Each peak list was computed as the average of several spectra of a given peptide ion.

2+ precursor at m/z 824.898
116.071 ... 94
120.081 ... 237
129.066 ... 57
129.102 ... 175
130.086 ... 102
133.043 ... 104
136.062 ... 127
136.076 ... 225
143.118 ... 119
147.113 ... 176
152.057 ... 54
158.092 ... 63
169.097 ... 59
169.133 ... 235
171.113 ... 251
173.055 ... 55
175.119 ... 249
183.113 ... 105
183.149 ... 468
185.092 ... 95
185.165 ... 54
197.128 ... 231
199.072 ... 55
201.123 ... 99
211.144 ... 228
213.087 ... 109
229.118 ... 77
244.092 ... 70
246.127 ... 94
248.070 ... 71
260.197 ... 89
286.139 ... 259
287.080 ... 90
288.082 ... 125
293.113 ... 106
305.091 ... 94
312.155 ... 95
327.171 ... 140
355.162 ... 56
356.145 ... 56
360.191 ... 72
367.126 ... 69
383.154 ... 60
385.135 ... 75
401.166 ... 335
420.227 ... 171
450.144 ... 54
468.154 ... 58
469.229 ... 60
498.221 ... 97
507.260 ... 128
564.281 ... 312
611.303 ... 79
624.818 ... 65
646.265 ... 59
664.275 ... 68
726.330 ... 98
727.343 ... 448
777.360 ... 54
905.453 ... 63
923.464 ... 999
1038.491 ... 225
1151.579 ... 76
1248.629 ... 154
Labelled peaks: y1-H2O = 129.10, y1-NH3 = 130.09, imm(C(cam)) = 133.04, imm(Y) = 136.08, a2 = 143.12, y1 = 147.11, internal PV-CO = 169.13, b2 = 171.11, internal GD = 173.06, internal PL-CO = 183.15, internal DP-CO = 185.09, internal PV = 197.13, internal LD-CO = 201.12, internal PL = 211.14, internal DP = 213.09, internal LD = 229.12, internal SC(cam) = 248.07, y2 = 260.20, b3 = 286.14, internal GSC(cam)-H2O = 287.08, internal GDD = 288.08, internal GSC(cam) = 305.09, internal DPV = 312.16, internal PVY = 360.19, b4-H2O = 383.15, internal GDDP = 385.14, b4 = 401.17, y3 = 420.23, internal YGSC(cam) = 468.15, b5 = 498.22, y4 = 507.26, y5 = 564.28, b6 = 611.30, y11++ = 624.82, internal PVYGSC(cam) = 664.28, b7 = 726.33, y6 = 727.34, y8-H2O = 905.45, y8 = 923.46, y9 = 1038.49, y10 = 1151.58, y11 = 1248.63
Proposed peptides: {"LGDDPLDPVYGSC(cam)IK": 0.99}
Residues the ladder does not order: L1-G2, P8-V9

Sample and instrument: The material is from Escherichia coli. Note that fragmentation was by HCD.